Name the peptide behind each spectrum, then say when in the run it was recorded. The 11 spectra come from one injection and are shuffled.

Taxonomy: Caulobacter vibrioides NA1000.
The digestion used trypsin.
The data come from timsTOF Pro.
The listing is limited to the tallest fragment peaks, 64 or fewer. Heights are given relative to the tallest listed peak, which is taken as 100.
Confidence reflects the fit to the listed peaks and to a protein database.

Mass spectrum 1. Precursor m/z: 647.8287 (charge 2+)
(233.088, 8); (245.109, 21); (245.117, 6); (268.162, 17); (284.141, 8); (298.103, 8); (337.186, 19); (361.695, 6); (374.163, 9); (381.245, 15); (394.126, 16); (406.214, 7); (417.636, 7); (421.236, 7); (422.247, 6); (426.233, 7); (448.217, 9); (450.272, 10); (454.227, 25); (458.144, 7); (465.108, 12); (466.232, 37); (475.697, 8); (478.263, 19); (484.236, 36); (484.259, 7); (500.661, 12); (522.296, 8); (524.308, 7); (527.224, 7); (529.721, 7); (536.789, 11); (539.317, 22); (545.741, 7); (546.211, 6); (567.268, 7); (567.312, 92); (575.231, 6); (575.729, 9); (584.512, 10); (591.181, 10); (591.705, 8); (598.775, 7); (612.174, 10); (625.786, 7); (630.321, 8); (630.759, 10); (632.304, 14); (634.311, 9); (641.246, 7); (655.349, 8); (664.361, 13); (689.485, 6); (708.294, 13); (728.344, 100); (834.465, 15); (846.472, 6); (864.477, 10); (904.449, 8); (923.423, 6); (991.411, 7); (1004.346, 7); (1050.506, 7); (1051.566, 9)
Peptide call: DAPIGLPGLSEPE
Reliability: almost certain, 99%
Peak assignments:
(233.088, 8) (?); (245.109, 21) (?); (245.117, 6) (y2); (268.162, 17) (internal-PIG); (284.141, 8) (?); (298.103, 8) (?); (337.186, 19) (?); (361.695, 6) (?); (374.163, 9) (y3); (381.245, 15) (?); (394.126, 16) (?); (406.214, 7) (?); (417.636, 7) (?); (421.236, 7) (?); (422.247, 6) (?); (426.233, 7) (a5); (448.217, 9) (?); (450.272, 10) (?); (454.227, 25) (b5); (458.144, 7) (?); (465.108, 12) (?); (466.232, 37) (?); (475.697, 8) (?); (478.263, 19) (?); (484.236, 36) (internal-PGLSE); (484.259, 7) (?); (500.661, 12) (?); (522.296, 8) (?); (524.308, 7) (?); (527.224, 7) (?); (529.721, 7) (?); (536.789, 11) (?); (539.317, 22) (a6); (545.741, 7) (?); (546.211, 6) (?); (567.268, 7) (?); (567.312, 92) (b6); (575.231, 6) (?); (575.729, 9) (?); (584.512, 10) (?); (591.181, 10) (?); (591.705, 8) (?); (598.775, 7) (?); (612.174, 10) (?); (625.786, 7) (?); (630.321, 8) (?); (630.759, 10) (?); (632.304, 14) (?); (634.311, 9) (?); (641.246, 7) (?); (655.349, 8) (?); (664.361, 13) (b7); (689.485, 6) (?); (708.294, 13) (?); (728.344, 100) (y7); (834.465, 15) (b9); (846.472, 6) (?); (864.477, 10) (?); (904.449, 8) (?); (923.423, 6) (?); (991.411, 7) (?); (1004.346, 7) (?); (1050.506, 7) (?); (1051.566, 9) (?)
RT: 49.4 min

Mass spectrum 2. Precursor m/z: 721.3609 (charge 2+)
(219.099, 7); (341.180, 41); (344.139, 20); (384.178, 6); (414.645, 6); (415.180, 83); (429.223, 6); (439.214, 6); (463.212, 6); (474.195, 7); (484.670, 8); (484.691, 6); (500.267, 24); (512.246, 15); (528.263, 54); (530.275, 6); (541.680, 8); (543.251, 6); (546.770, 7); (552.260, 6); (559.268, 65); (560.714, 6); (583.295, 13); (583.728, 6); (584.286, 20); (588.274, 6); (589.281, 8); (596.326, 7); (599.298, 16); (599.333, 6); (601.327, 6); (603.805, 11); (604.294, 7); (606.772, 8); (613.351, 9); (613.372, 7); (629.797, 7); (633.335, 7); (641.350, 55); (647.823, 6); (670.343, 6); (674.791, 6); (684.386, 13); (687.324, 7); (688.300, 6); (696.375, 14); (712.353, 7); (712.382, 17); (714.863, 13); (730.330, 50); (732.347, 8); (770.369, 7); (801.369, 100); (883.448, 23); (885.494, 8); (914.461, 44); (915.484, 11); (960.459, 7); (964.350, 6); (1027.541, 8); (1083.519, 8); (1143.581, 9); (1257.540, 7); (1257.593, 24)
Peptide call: AIDDLIAGNPDKAE
Reliability: almost certain, 99%
Peak assignments:
(219.099, 7) (y2); (341.180, 41) (internal-PDK); (344.139, 20) (?); (384.178, 6) (?); (414.645, 6) (?); (415.180, 83) (b4); (429.223, 6) (?); (439.214, 6) (?); (463.212, 6) (?); (474.195, 7) (?); (484.670, 8) (?); (484.691, 6) (?); (500.267, 24) (a5); (512.246, 15) (?); (528.263, 54) (b5); (530.275, 6) (?); (541.680, 8) (?); (543.251, 6) (?); (546.770, 7) (?); (552.260, 6) (?); (559.268, 65) (y5); (560.714, 6) (?); (583.295, 13) (?); (583.728, 6) (?); (584.286, 20) (?); (588.274, 6) (?); (589.281, 8) (?); (596.326, 7) (?); (599.298, 16) (?); (599.333, 6) (?); (601.327, 6) (?); (603.805, 11) (b12-NH3^2); (604.294, 7) (?); (606.772, 8) (?); (613.351, 9) (a6); (613.372, 7) (?); (629.797, 7) (?); (633.335, 7) (?); (641.350, 55) (b6); (647.823, 6) (b13^2); (670.343, 6) (?); (674.791, 6) (?); (684.386, 13) (a7); (687.324, 7) (?); (688.300, 6) (?); (696.375, 14) (?); (712.353, 7) (p-H2O^2); (712.382, 17) (b7); (714.863, 13) (?); (730.330, 50) (y7); (732.347, 8) (?); (770.369, 7) (?); (801.369, 100) (y8); (883.448, 23) (b9); (885.494, 8) (?); (914.461, 44) (y9); (915.484, 11) (?); (960.459, 7) (?); (964.350, 6) (?); (1027.541, 8) (y10); (1083.519, 8) (?); (1143.581, 9) (?); (1257.540, 7) (?); (1257.593, 24) (y12)
RT: 30.8 min

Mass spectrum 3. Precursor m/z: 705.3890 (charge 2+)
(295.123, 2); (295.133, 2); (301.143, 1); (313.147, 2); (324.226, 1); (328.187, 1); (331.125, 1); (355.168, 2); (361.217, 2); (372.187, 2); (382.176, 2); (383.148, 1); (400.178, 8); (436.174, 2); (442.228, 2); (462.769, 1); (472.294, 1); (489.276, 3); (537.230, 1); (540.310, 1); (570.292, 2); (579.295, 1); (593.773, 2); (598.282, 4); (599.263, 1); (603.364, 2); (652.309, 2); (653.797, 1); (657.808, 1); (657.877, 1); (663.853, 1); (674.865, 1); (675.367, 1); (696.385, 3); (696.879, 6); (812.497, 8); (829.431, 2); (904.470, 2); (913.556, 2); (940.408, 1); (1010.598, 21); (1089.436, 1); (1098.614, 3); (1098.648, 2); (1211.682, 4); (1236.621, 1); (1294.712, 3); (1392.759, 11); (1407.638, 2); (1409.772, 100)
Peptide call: PTNSPTPLIQVSR
Reliability: almost certain, 99%
Peak assignments:
(295.123, 2) (?); (295.133, 2) (?); (301.143, 1) (?); (313.147, 2) (b3); (324.226, 1) (internal-PLI); (328.187, 1) (?); (331.125, 1) (?); (355.168, 2) (?); (361.217, 2) (y3); (372.187, 2) (a4); (382.176, 2) (b4-H2O); (383.148, 1) (?); (400.178, 8) (b4); (436.174, 2) (?); (442.228, 2) (?); (462.769, 1) (?); (472.294, 1) (?); (489.276, 3) (y4); (537.230, 1) (?); (540.310, 1) (y10-H2O^2); (570.292, 2) (?); (579.295, 1) (?); (593.773, 2) (?); (598.282, 4) (b6); (599.263, 1) (?); (603.364, 2) (?); (652.309, 2) (?); (653.797, 1) (?); (657.808, 1) (?); (657.877, 1) (?); (663.853, 1) (?); (674.865, 1) (?); (675.367, 1) (?); (696.385, 3) (p-H2O^2); (696.879, 6) (p-NH3^2); (812.497, 8) (y7); (829.431, 2) (?); (904.470, 2) (b9-NH3); (913.556, 2) (y8); (940.408, 1) (?); (1010.598, 21) (y9); (1089.436, 1) (?); (1098.614, 3) (?); (1098.648, 2) (?); (1211.682, 4) (y11); (1236.621, 1) (?); (1294.712, 3) (y12-H2O); (1392.759, 11) (?); (1407.638, 2) (?); (1409.772, 100) (p)
RT: 29.6 min

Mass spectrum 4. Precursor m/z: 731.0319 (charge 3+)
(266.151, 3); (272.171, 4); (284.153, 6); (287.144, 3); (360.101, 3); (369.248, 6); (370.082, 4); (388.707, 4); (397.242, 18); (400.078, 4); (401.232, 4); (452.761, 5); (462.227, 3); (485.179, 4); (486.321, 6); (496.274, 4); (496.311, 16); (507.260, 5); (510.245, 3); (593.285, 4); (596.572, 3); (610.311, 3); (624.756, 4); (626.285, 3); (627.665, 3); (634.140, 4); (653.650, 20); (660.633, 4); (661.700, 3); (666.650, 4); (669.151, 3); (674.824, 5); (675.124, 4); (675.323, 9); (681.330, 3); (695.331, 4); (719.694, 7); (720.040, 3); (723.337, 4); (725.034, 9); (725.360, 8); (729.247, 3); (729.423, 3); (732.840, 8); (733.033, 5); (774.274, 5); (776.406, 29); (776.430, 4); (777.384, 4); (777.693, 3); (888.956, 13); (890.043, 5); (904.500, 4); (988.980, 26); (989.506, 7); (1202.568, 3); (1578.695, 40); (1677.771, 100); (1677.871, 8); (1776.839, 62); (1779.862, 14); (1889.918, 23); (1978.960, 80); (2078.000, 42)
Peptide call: LTSLVVDDEEDAKPTAGFQR
Reliability: almost certain, 99%
Peak assignments:
(266.151, 3) (?); (272.171, 4) (?); (284.153, 6) (?); (287.144, 3) (?); (360.101, 3) (internal-DDE); (369.248, 6) (?); (370.082, 4) (?); (388.707, 4) (y7^2); (397.242, 18) (b4-H2O); (400.078, 4) (?); (401.232, 4) (?); (452.761, 5) (y8^2); (462.227, 3) (?); (485.179, 4) (?); (486.321, 6) (?); (496.274, 4) (?); (496.311, 16) (b5-H2O); (507.260, 5) (y4); (510.245, 3) (?); (593.285, 4) (?); (596.572, 3) (?); (610.311, 3) (y11^2); (624.756, 4) (?); (626.285, 3) (?); (627.665, 3) (?); (634.140, 4) (?); (653.650, 20) (?); (660.633, 4) (?); (661.700, 3) (?); (666.650, 4) (?); (669.151, 3) (?); (674.824, 5) (y12^2); (675.124, 4) (?); (675.323, 9) (?); (681.330, 3) (?); (695.331, 4) (?); (719.694, 7) (?); (720.040, 3) (?); (723.337, 4) (y13-H2O^2); (725.034, 9) (p-H2O^3); (725.360, 8) (p-NH3^3); (729.247, 3) (?); (729.423, 3) (?); (732.840, 8) (?); (733.033, 5) (?); (774.274, 5) (?); (776.406, 29) (y7); (776.430, 4) (?); (777.384, 4) (?); (777.693, 3) (?); (888.956, 13) (?); (890.043, 5) (?); (904.500, 4) (y8); (988.980, 26) (y18^2); (989.506, 7) (?); (1202.568, 3) (y11-NH3); (1578.695, 40) (y14); (1677.771, 100) (y15); (1677.871, 8) (?); (1776.839, 62) (y16); (1779.862, 14) (?); (1889.918, 23) (y17); (1978.960, 80) (?); (2078.000, 42) (y19)
RT: 30.2 min

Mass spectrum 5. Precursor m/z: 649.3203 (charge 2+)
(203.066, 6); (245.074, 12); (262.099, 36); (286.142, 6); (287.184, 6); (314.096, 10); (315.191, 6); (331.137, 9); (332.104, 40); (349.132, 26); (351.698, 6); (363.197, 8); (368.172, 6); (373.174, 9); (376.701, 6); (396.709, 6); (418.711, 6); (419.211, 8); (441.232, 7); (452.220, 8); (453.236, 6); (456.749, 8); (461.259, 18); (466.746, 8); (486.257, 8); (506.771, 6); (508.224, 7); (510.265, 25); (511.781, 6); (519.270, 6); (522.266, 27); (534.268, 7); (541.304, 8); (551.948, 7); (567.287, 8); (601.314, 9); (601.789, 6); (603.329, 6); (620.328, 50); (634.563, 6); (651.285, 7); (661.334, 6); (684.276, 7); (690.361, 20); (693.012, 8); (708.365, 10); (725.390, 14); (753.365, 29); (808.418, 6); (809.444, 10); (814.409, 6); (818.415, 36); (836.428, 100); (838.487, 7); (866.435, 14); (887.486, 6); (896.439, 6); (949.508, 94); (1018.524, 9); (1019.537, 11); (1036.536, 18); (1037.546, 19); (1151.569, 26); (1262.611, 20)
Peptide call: DGLVHVSQISNE
Reliability: almost certain, 99%
Peak assignments:
(203.066, 6) (?); (245.074, 12) (y2-NH3); (262.099, 36) (y2); (286.142, 6) (b3); (287.184, 6) (?); (314.096, 10) (?); (315.191, 6) (?); (331.137, 9) (?); (332.104, 40) (y3-NH3); (349.132, 26) (y3); (351.698, 6) (?); (363.197, 8) (?); (368.172, 6) (?); (373.174, 9) (?); (376.701, 6) (?); (396.709, 6) (?); (418.711, 6) (b8^2); (419.211, 8) (?); (441.232, 7) (?); (452.220, 8) (internal-HVSQ); (453.236, 6) (?); (456.749, 8) (?); (461.259, 18) (?); (466.746, 8) (b9-NH3^2); (486.257, 8) (?); (506.771, 6) (?); (508.224, 7) (?); (510.265, 25) (b10-NH3^2); (511.781, 6) (?); (519.270, 6) (?); (522.266, 27) (b5); (534.268, 7) (?); (541.304, 8) (?); (551.948, 7) (?); (567.287, 8) (b11-NH3^2); (601.314, 9) (?); (601.789, 6) (?); (603.329, 6) (b6-H2O); (620.328, 50) (?); (634.563, 6) (?); (651.285, 7) (?); (661.334, 6) (?); (684.276, 7) (?); (690.361, 20) (b7-H2O); (693.012, 8) (?); (708.365, 10) (b7); (725.390, 14) (?); (753.365, 29) (?); (808.418, 6) (?); (809.444, 10) (?); (814.409, 6) (?); (818.415, 36) (b8-H2O); (836.428, 100) (b8); (838.487, 7) (?); (866.435, 14) (?); (887.486, 6) (?); (896.439, 6) (?); (949.508, 94) (b9); (1018.524, 9) (b10-H2O); (1019.537, 11) (?); (1036.536, 18) (b10); (1037.546, 19) (b10+i); (1151.569, 26) (?); (1262.611, 20) (?)
RT: 27.2 min

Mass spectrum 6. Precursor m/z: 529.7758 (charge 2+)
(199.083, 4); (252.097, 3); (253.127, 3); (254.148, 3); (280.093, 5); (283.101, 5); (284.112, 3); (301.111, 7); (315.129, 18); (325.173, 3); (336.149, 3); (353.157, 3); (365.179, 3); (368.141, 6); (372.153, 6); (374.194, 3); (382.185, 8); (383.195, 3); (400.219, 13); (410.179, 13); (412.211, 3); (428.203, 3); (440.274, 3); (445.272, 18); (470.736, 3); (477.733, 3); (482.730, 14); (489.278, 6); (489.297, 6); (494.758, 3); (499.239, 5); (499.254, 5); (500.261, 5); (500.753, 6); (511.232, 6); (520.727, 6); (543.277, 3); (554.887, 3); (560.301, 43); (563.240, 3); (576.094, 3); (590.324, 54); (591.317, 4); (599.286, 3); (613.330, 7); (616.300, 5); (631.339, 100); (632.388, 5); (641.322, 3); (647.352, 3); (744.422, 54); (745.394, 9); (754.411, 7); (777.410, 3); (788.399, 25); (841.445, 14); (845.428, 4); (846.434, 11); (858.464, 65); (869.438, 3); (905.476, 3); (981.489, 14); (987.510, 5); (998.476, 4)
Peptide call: AENLADGQLK
Reliability: almost certain, 99%
Peak assignments:
(199.083, 4) (?); (252.097, 3) (?); (253.127, 3) (?); (254.148, 3) (?); (280.093, 5) (?); (283.101, 5) (?); (284.112, 3) (?); (301.111, 7) (internal-DGQ); (315.129, 18) (b3); (325.173, 3) (?); (336.149, 3) (?); (353.157, 3) (?); (365.179, 3) (?); (368.141, 6) (?); (372.153, 6) (internal-ADGQ); (374.194, 3) (?); (382.185, 8) (?); (383.195, 3) (?); (400.219, 13) (?); (410.179, 13) (?); (412.211, 3) (?); (428.203, 3) (?); (440.274, 3) (?); (445.272, 18) (y4); (470.736, 3) (?); (477.733, 3) (?); (482.730, 14) (?); (489.278, 6) (?); (489.297, 6) (?); (494.758, 3) (?); (499.239, 5) (?); (499.254, 5) (?); (500.261, 5) (?); (500.753, 6) (?); (511.232, 6) (?); (520.727, 6) (?); (543.277, 3) (y5-NH3); (554.887, 3) (?); (560.301, 43) (y5); (563.240, 3) (?); (576.094, 3) (?); (590.324, 54) (?); (591.317, 4) (?); (599.286, 3) (?); (613.330, 7) (y6-H2O); (616.300, 5) (?); (631.339, 100) (y6); (632.388, 5) (?); (641.322, 3) (?); (647.352, 3) (?); (744.422, 54) (y7); (745.394, 9) (?); (754.411, 7) (?); (777.410, 3) (?); (788.399, 25) (?); (841.445, 14) (y8-NH3); (845.428, 4) (?); (846.434, 11) (?); (858.464, 65) (y8); (869.438, 3) (?); (905.476, 3) (?); (981.489, 14) (?); (987.510, 5) (y9); (998.476, 4) (?)
RT: 20.8 min

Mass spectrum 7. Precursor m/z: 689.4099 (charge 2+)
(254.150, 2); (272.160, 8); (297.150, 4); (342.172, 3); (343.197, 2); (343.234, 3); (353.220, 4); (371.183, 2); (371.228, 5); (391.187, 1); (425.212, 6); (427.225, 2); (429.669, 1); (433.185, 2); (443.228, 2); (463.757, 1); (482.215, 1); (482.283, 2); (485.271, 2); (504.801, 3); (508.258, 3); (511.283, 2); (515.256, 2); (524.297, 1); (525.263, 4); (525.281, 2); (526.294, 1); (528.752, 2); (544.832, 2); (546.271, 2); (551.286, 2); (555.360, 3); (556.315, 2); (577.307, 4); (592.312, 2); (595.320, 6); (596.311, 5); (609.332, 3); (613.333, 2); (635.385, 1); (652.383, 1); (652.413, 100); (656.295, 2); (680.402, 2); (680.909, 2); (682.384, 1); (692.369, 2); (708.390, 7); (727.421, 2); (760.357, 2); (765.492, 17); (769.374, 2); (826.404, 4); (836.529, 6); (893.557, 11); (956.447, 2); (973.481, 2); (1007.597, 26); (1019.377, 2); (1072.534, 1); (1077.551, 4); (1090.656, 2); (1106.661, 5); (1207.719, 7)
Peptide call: AVTVNGAIPGPLIR
Reliability: almost certain, 99%
Peak assignments:
(254.150, 2) (b3-H2O); (272.160, 8) (b3); (297.150, 4) (?); (342.172, 3) (?); (343.197, 2) (?); (343.234, 3) (a4); (353.220, 4) (b4-H2O); (371.183, 2) (?); (371.228, 5) (b4); (391.187, 1) (?); (425.212, 6) (?); (427.225, 2) (?); (429.669, 1) (?); (433.185, 2) (?); (443.228, 2) (?); (463.757, 1) (?); (482.215, 1) (?); (482.283, 2) (?); (485.271, 2) (b5); (504.801, 3) (?); (508.258, 3) (?); (511.283, 2) (?); (515.256, 2) (?); (524.297, 1) (?); (525.263, 4) (b6-NH3); (525.281, 2) (?); (526.294, 1) (?); (528.752, 2) (?); (544.832, 2) (?); (546.271, 2) (?); (551.286, 2) (?); (555.360, 3) (y5); (556.315, 2) (?); (577.307, 4) (?); (592.312, 2) (?); (595.320, 6) (b7-H2O); (596.311, 5) (?); (609.332, 3) (?); (613.333, 2) (b7); (635.385, 1) (y6-NH3); (652.383, 1) (?); (652.413, 100) (y6); (656.295, 2) (?); (680.402, 2) (p-H2O^2); (680.909, 2) (p-H2O^2+i); (682.384, 1) (?); (692.369, 2) (?); (708.390, 7) (?); (727.421, 2) (?); (760.357, 2) (?); (765.492, 17) (y7); (769.374, 2) (?); (826.404, 4) (?); (836.529, 6) (y8); (893.557, 11) (y9); (956.447, 2) (?); (973.481, 2) (?); (1007.597, 26) (y10); (1019.377, 2) (?); (1072.534, 1) (?); (1077.551, 4) (?); (1090.656, 2) (?); (1106.661, 5) (y11); (1207.719, 7) (y12)
RT: 40.0 min

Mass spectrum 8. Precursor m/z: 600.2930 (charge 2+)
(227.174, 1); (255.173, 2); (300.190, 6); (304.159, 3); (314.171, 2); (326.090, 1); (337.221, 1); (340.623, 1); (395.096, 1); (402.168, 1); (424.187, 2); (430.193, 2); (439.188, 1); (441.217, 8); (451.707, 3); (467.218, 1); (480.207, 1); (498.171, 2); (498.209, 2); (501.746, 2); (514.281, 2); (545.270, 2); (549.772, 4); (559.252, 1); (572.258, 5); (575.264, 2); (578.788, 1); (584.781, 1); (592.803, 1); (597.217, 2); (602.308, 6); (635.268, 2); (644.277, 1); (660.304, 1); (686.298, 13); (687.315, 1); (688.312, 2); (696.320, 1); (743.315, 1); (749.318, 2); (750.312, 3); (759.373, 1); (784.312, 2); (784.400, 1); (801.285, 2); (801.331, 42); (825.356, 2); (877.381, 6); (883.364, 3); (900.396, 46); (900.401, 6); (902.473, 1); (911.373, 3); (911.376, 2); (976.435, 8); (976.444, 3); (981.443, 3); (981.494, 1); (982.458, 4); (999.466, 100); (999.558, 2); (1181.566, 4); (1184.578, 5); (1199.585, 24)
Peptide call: TVVVDNMHER
Reliability: almost certain, 99%
Peak assignments:
(227.174, 1) (?); (255.173, 2) (?); (300.190, 6) (b3); (304.159, 3) (y2); (314.171, 2) (internal-VVD); (326.090, 1) (?); (337.221, 1) (?); (340.623, 1) (?); (395.096, 1) (?); (402.168, 1) (?); (424.187, 2) (y3-NH3); (430.193, 2) (?); (439.188, 1) (?); (441.217, 8) (y3); (451.707, 3) (?); (467.218, 1) (?); (480.207, 1) (?); (498.171, 2) (internal-DNMH); (498.209, 2) (?); (501.746, 2) (?); (514.281, 2) (b5); (545.270, 2) (?); (549.772, 4) (y9^2); (559.252, 1) (?); (572.258, 5) (y4); (575.264, 2) (?); (578.788, 1) (?); (584.781, 1) (?); (592.803, 1) (?); (597.217, 2) (?); (602.308, 6) (?); (635.268, 2) (?); (644.277, 1) (?); (660.304, 1) (?); (686.298, 13) (y5); (687.315, 1) (?); (688.312, 2) (?); (696.320, 1) (?); (743.315, 1) (?); (749.318, 2) (?); (750.312, 3) (?); (759.373, 1) (b7); (784.312, 2) (y6-NH3); (784.400, 1) (?); (801.285, 2) (?); (801.331, 42) (y6); (825.356, 2) (?); (877.381, 6) (?); (883.364, 3) (y7-NH3); (900.396, 46) (?); (900.401, 6) (y7); (902.473, 1) (?); (911.373, 3) (?); (911.376, 2) (?); (976.435, 8) (?); (976.444, 3) (?); (981.443, 3) (y8-H2O); (981.494, 1) (?); (982.458, 4) (y8-NH3); (999.466, 100) (y8); (999.558, 2) (?); (1181.566, 4) (?); (1184.578, 5) (?); (1199.585, 24) (p)
RT: 18.3 min

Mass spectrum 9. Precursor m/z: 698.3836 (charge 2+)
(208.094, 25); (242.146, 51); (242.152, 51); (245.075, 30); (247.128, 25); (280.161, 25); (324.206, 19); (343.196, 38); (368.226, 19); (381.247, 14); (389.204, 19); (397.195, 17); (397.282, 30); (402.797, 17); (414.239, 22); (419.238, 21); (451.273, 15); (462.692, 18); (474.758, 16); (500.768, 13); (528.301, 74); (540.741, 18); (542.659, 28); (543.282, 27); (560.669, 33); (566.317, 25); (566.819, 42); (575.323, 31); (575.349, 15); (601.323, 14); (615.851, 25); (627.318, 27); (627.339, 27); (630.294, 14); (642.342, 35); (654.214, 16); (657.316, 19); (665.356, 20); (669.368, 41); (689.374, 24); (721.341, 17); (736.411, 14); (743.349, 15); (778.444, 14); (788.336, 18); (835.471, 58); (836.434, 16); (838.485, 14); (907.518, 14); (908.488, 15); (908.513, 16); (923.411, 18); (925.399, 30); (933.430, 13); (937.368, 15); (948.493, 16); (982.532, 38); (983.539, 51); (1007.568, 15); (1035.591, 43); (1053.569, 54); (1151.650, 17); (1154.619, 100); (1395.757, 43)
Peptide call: LQTAFGLHPLAVE
Reliability: almost certain, 99%
Peak assignments:
(208.094, 25) (?); (242.146, 51) (?); (242.152, 51) (b2); (245.075, 30) (?); (247.128, 25) (y2); (280.161, 25) (?); (324.206, 19) (?); (343.196, 38) (b3); (368.226, 19) (?); (381.247, 14) (internal-PLAV); (389.204, 19) (?); (397.195, 17) (?); (397.282, 30) (?); (402.797, 17) (?); (414.239, 22) (b4); (419.238, 21) (internal-HPLA); (451.273, 15) (?); (462.692, 18) (?); (474.758, 16) (?); (500.768, 13) (?); (528.301, 74) (y5); (540.741, 18) (?); (542.659, 28) (?); (543.282, 27) (?); (560.669, 33) (?); (566.317, 25) (b11-H2O^2); (566.819, 42) (?); (575.323, 31) (b11^2); (575.349, 15) (?); (601.323, 14) (?); (615.851, 25) (b12-H2O^2); (627.318, 27) (?); (627.339, 27) (?); (630.294, 14) (?); (642.342, 35) (?); (654.214, 16) (?); (657.316, 19) (?); (665.356, 20) (y6); (669.368, 41) (?); (689.374, 24) (p-H2O^2); (721.341, 17) (?); (736.411, 14) (?); (743.349, 15) (?); (778.444, 14) (y7); (788.336, 18) (?); (835.471, 58) (y8); (836.434, 16) (?); (838.485, 14) (?); (907.518, 14) (?); (908.488, 15) (?); (908.513, 16) (?); (923.411, 18) (?); (925.399, 30) (?); (933.430, 13) (?); (937.368, 15) (?); (948.493, 16) (b9-NH3); (982.532, 38) (y9); (983.539, 51) (?); (1007.568, 15) (?); (1035.591, 43) (?); (1053.569, 54) (y10); (1151.650, 17) (?); (1154.619, 100) (y11); (1395.757, 43) (p)
RT: 45.9 min

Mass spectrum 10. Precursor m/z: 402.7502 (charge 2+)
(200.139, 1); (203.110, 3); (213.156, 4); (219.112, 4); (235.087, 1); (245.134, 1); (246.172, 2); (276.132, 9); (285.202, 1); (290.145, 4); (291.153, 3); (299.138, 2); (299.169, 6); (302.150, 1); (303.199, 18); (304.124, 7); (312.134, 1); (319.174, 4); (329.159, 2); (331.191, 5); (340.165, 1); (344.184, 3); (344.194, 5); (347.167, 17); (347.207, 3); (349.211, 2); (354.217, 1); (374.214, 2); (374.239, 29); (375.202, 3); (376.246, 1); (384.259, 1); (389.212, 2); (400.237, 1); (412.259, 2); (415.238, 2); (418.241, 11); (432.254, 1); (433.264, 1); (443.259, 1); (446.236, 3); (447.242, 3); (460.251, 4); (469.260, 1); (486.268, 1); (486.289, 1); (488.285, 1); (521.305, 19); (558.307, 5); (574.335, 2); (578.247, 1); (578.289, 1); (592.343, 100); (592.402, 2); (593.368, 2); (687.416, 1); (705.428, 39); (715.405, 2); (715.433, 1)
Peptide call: VLAFAGVK
Reliability: almost certain, 99%
Peak assignments:
(200.139, 1) (?); (203.110, 3) (?); (213.156, 4) (b2); (219.112, 4) (internal-AF); (235.087, 1) (?); (245.134, 1) (?); (246.172, 2) (?); (276.132, 9) (internal-FAG); (285.202, 1) (?); (290.145, 4) (?); (291.153, 3) (?); (299.138, 2) (?); (299.169, 6) (?); (302.150, 1) (?); (303.199, 18) (y3); (304.124, 7) (?); (312.134, 1) (?); (319.174, 4) (?); (329.159, 2) (?); (331.191, 5) (?); (340.165, 1) (?); (344.184, 3) (?); (344.194, 5) (?); (347.167, 17) (internal-AFAG); (347.207, 3) (?); (349.211, 2) (?); (354.217, 1) (?); (374.214, 2) (?); (374.239, 29) (y4); (375.202, 3) (internal-FAGV); (376.246, 1) (?); (384.259, 1) (?); (389.212, 2) (?); (400.237, 1) (?); (412.259, 2) (?); (415.238, 2) (?); (418.241, 11) (?); (432.254, 1) (?); (433.264, 1) (?); (443.259, 1) (?); (446.236, 3) (?); (447.242, 3) (?); (460.251, 4) (?); (469.260, 1) (?); (486.268, 1) (?); (486.289, 1) (?); (488.285, 1) (?); (521.305, 19) (y5); (558.307, 5) (?); (574.335, 2) (?); (578.247, 1) (?); (578.289, 1) (?); (592.343, 100) (y6); (592.402, 2) (?); (593.368, 2) (?); (687.416, 1) (?); (705.428, 39) (y7); (715.405, 2) (?); (715.433, 1) (?)
RT: 30.7 min

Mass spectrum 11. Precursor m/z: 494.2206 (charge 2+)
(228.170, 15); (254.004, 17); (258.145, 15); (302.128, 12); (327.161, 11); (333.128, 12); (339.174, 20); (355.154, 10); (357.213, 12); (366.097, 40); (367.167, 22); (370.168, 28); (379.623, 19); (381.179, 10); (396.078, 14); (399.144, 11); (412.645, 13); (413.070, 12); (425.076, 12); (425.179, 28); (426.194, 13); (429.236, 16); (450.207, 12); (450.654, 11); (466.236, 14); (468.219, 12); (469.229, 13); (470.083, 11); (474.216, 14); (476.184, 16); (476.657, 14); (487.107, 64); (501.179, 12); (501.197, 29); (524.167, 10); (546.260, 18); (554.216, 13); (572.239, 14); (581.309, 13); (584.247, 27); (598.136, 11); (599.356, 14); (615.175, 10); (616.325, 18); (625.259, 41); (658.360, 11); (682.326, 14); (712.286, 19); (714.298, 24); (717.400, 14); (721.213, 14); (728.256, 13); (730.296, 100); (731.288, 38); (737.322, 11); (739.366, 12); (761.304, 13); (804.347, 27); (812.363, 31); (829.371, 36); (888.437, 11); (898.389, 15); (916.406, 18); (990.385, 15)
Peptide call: ASVSAAHTDE
Reliability: almost certain, 99%
Peak assignments:
(228.170, 15) (?); (254.004, 17) (?); (258.145, 15) (b3); (302.128, 12) (?); (327.161, 11) (b4-H2O); (333.128, 12) (?); (339.174, 20) (?); (355.154, 10) (?); (357.213, 12) (?); (366.097, 40) (?); (367.167, 22) (?); (370.168, 28) (?); (379.623, 19) (?); (381.179, 10) (?); (396.078, 14) (?); (399.144, 11) (?); (412.645, 13) (?); (413.070, 12) (?); (425.076, 12) (?); (425.179, 28) (internal-AHTD); (426.194, 13) (?); (429.236, 16) (?); (450.207, 12) (?); (450.654, 11) (?); (466.236, 14) (?); (468.219, 12) (?); (469.229, 13) (?); (470.083, 11) (?); (474.216, 14) (?); (476.184, 16) (?); (476.657, 14) (?); (487.107, 64) (?); (501.179, 12) (?); (501.197, 29) (y4); (524.167, 10) (?); (546.260, 18) (?); (554.216, 13) (y5-H2O); (572.239, 14) (y5); (581.309, 13) (?); (584.247, 27) (?); (598.136, 11) (?); (599.356, 14) (?); (615.175, 10) (?); (616.325, 18) (?); (625.259, 41) (y6-H2O); (658.360, 11) (?); (682.326, 14) (?); (712.286, 19) (y7-H2O); (714.298, 24) (?); (717.400, 14) (?); (721.213, 14) (?); (728.256, 13) (?); (730.296, 100) (y7); (731.288, 38) (?); (737.322, 11) (?); (739.366, 12) (?); (761.304, 13) (?); (804.347, 27) (?); (812.363, 31) (?); (829.371, 36) (y8); (888.437, 11) (?); (898.389, 15) (y9-H2O); (916.406, 18) (y9); (990.385, 15) (?)
RT: 13.1 min